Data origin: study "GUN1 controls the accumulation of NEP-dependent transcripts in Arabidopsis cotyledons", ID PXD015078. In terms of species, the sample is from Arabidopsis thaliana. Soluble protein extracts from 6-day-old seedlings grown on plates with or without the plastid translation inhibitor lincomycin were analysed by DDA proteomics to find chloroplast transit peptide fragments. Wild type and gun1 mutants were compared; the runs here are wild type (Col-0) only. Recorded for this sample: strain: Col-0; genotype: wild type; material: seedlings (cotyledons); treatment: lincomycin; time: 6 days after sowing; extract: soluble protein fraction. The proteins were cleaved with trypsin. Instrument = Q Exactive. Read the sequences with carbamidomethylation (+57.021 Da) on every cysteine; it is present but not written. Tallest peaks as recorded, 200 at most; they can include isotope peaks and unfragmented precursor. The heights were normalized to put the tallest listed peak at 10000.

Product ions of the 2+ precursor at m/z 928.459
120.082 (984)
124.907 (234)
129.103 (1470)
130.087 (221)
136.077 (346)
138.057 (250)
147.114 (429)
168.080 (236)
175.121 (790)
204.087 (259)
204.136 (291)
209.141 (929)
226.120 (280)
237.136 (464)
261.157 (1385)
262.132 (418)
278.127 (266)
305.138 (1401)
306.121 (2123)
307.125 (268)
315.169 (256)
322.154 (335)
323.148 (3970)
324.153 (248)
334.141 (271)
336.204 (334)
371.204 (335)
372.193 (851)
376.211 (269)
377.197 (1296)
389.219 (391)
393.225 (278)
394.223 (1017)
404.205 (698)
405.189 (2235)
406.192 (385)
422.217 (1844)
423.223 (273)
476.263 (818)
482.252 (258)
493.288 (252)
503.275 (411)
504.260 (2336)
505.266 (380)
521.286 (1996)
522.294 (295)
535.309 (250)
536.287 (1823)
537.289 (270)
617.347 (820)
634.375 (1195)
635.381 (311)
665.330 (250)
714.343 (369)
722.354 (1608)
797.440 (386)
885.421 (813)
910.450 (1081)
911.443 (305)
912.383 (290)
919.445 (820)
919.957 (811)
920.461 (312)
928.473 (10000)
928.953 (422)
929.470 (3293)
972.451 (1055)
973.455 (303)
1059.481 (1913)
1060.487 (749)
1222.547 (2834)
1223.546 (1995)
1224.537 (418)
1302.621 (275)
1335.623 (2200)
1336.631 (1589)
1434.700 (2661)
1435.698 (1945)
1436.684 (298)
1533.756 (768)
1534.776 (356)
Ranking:
#1 QGHVVIYSSYGEFQNK: 0.99
Mods: none
Theoretical neutral mass: 1854.8901 Da
Bond coverage: 13 of 15
Observed mass: 1854.903 Da
Order not shown by the fragments: Q1-H3
Assignments: Imm-F 120.082, y1-H2O 129.103, y1-NH3 130.087, Imm-Y 136.077, y1 147.114, b2-H2O 168.080, int HV-CO 209.141, int HV 237.136, y2 261.157, b3-H2O 305.138, b3-NH3 306.121, b3-NH3 M+1 307.125, b3 323.148, b3 M+1 324.153, int GEF 334.141, int HVV 336.204, y3-H2O 371.204, y3-NH3 372.193, y3 389.219, int GHVV 393.225, a4 394.223, b4-H2O 404.205, b4-NH3 405.189, b4-NH3 M+1 406.192, b4 422.217, b4 M+1 423.223, a5 493.288, b5-H2O 503.275, b5-NH3 504.260, b5-NH3 M+1 505.266, b5 521.286, b5 M+1 522.294, y4 536.287, y4 M+1 537.289, b6-NH3 617.347, b6 634.375, b6 M+1 635.381, y5 665.330, y6 722.354, b7 797.440, y7 885.421, parent-H2O^2 919.445, y8 972.451, y8 M+1 973.455, y9 1059.481, y9 M+1 1060.487, y10 1222.547, y10 M+1 1223.546, b12-H2O 1302.621, y11 1335.623, y11 M+1 1336.631, y12 1434.700, y12 M+1 1435.698, y13 1533.756